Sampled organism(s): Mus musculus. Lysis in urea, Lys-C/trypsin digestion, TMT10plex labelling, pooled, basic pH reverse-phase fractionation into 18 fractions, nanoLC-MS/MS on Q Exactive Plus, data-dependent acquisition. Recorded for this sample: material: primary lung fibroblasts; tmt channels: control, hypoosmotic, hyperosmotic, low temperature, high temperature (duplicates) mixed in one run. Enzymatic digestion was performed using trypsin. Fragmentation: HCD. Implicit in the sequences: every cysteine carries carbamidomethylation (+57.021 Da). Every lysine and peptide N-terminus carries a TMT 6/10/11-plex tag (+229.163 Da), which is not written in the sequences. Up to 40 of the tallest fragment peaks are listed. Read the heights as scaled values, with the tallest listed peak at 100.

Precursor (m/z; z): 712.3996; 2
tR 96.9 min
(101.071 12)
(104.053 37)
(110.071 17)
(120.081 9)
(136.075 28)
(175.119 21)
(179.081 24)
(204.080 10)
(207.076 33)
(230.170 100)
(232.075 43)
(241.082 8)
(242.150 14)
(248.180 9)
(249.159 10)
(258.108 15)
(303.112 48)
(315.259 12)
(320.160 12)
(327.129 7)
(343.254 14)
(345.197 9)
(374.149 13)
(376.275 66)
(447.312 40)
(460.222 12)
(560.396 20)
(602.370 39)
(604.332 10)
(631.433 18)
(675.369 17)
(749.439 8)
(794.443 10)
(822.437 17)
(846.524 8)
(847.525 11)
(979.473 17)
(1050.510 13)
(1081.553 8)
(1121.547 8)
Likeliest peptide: LTCAFPEK [probable]
Mods: only the fixed ones; Calculated monoisotopic mass: 1422.7947 Da; Precursor mass error: -7.0 ppm; Intensity explained: 38%; Source protein: Trophoblast glycoprotein (Tpbg, Q9Z0L0); Species: Mus musculus; Neutral mass: 1422.785 Da; Order taken from the database: T2-C3, P6-E7
Interpreted peaks:
  376.275 y1+ +K
  602.370 y3+ +PE
  749.439 y4+ +F
  1081.553 y7+ +TCA
  343.254 b1+ +L
  604.332 b3+ +TC
  675.369 b4+ +A
  822.437 b5+ +F
  315.259 a1+
  794.443 a5+
  120.081 imm(F)
  230.170 cleaved tag